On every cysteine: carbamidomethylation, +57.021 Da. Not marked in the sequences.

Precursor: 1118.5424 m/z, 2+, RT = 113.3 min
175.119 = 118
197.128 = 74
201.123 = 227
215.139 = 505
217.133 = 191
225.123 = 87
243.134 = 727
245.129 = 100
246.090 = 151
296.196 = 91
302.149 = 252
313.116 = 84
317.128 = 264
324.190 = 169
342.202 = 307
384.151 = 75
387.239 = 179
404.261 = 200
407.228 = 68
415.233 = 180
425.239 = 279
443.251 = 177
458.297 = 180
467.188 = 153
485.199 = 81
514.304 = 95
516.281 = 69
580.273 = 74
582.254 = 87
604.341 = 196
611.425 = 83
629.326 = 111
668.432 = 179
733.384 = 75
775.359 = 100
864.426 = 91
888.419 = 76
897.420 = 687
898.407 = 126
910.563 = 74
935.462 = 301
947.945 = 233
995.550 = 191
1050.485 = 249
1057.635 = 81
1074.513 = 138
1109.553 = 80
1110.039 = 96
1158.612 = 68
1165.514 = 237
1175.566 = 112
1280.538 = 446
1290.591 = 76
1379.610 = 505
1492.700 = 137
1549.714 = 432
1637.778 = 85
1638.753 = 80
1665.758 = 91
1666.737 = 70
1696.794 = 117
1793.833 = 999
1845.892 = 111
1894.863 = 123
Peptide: ELVTPFGLVDDDAMEAETRK
P(correct): 0.99
Molecular formula: C96H154N24O35S; Mass error: -1.2 ppm; Cleavages seen: 15 of 19; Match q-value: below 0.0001; Source protein: Xylose ABC transporter, ATP-binding protein (xylG, Q5LV39); Location: 111-130; Organism: Ruegeria pomeroyi; Measured neutral mass: 2235.070 Da
Assigned peaks:
175.119 = 118 [none]
197.128 = 74 [none]
201.123 = 227 [VT internal]
215.139 = 505 [a2]
217.133 = 191 [PF-CO internal]
225.123 = 87 [b2-H2O]
243.134 = 727 [b2]
245.129 = 100 [PF internal]
246.090 = 151 [none]
296.196 = 91 [none]
302.149 = 252 [PFG internal]
313.116 = 84 [none]
317.128 = 264 [none]
324.190 = 169 [b3-H2O]
342.202 = 307 [b3]
384.151 = 75 [none]
387.239 = 179 [y3-NH3]
404.261 = 200 [y3]
407.228 = 68 [none]
415.233 = 180 [PFGL internal]
425.239 = 279 [b4-H2O]
443.251 = 177 [b4]
458.297 = 180 [none]
467.188 = 153 [none]
485.199 = 81 [none]
514.304 = 95 [PFGLV internal]
516.281 = 69 [y4-NH3]
580.273 = 74 [none]
582.254 = 87 [none]
604.341 = 196 [y5]
611.425 = 83 [none]
629.326 = 111 [PFGLVD internal]
668.432 = 179 [none]
733.384 = 75 [y6]
775.359 = 100 [y14++]
864.426 = 91 [y7]
888.419 = 76 [y16-H2O++]
897.420 = 687 [y16++]
898.407 = 126 [none]
910.563 = 74 [none]
935.462 = 301 [y8]
947.945 = 233 [y17++]
995.550 = 191 [none]
1050.485 = 249 [y9]
1057.635 = 81 [none]
1074.513 = 138 [none]
1109.553 = 80 [none]
1110.039 = 96 [prec-NH3++]
1158.612 = 68 [none]
1165.514 = 237 [y10]
1175.566 = 112 [none]
1280.538 = 446 [y11]
1290.591 = 76 [none]
1379.610 = 505 [y12]
1492.700 = 137 [y13]
1549.714 = 432 [y14]
1637.778 = 85 [none]
1638.753 = 80 [none]
1665.758 = 91 [none]
1666.737 = 70 [none]
1696.794 = 117 [y15]
1793.833 = 999 [y16]
1845.892 = 111 [none]
1894.863 = 123 [none]

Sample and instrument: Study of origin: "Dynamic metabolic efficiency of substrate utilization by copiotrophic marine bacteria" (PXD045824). Species in the dataset: Alteromonas macleodii and Ruegeria pomeroyi DSS-3. Recorded for this sample: strain: DSS-3; material: cells; medium: glucose + acetate. Protease used: trypsin. Acquired on Orbitrap Fusion.